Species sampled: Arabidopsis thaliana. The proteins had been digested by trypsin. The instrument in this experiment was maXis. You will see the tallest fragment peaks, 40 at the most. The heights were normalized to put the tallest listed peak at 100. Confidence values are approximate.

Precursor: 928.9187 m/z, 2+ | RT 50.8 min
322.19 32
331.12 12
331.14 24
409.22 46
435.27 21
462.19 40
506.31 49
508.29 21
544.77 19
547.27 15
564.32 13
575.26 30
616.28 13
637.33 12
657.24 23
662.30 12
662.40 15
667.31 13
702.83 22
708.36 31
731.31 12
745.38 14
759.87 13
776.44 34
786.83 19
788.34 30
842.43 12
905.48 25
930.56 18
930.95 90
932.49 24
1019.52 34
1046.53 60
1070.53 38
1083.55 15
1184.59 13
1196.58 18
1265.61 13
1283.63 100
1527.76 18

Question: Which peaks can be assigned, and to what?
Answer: 322.19 = y(2)+; 435.27 = y(3)+; 506.31 = y(4)+; 662.40 = y(6)+; 776.44 = y(7)+; 905.48 = y(8)+; 1019.52 = y(9)+; 1283.63 = y(11)+; 1265.61 = y(11)-H2O+; 657.24 = b(6)-H2O+

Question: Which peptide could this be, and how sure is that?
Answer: EVDDDTYNENGVALFR
P(correct): 0.99
Runners-up: nothing close
Probably co-isolated: AVC(+57.02)MISNSTSVAEVFSR (2+, m/z 929.44): 331.14 = b(3)+; 409.22 = y(3)+; 462.19 = b(4)+; 508.29 = y(4)+; 575.26 = b(5)+; 637.33 = y(5)+; 708.36 = y(6)+; 1196.58 = y(11)+